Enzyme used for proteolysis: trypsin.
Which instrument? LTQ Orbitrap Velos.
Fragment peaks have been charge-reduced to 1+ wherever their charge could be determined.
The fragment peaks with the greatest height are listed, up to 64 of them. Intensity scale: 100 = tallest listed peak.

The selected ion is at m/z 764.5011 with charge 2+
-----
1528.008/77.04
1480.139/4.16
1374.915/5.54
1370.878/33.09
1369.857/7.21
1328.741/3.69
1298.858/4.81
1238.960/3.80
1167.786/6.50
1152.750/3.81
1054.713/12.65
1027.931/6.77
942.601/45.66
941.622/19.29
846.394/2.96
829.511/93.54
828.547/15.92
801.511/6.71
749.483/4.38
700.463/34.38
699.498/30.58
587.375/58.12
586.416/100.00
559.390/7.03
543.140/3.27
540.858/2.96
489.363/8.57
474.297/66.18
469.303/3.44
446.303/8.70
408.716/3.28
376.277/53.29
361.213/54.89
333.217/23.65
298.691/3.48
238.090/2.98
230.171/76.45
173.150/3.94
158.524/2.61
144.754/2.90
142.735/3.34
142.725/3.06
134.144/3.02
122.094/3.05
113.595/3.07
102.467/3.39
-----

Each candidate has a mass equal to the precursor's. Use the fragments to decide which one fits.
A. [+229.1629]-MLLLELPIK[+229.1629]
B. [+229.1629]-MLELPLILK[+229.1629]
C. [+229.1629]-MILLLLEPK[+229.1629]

[+229.1629]-MLLLELPIK[+229.1629], candidate A. Matched b and y ions stand at 14 for A, 6 for B and 9 for C.

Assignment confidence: confident, 99%
Fragment matches: 230.171 is tag ion, 333.217 is a1, 361.213 is b1, 376.277 is y1, 446.303 is a2, 469.303 is LLLE internal, 474.297 is b2, 489.363 is y2, 559.390 is a3, 586.416 is y3, 587.375 is b3, 699.498 is y4, 700.463 is b4, 801.511 is a5, 828.547 is y5, 829.511 is b5, 941.622 is y6, 942.601 is b6, 1054.713 is y7, 1167.786 is y8, 1528.008 is prec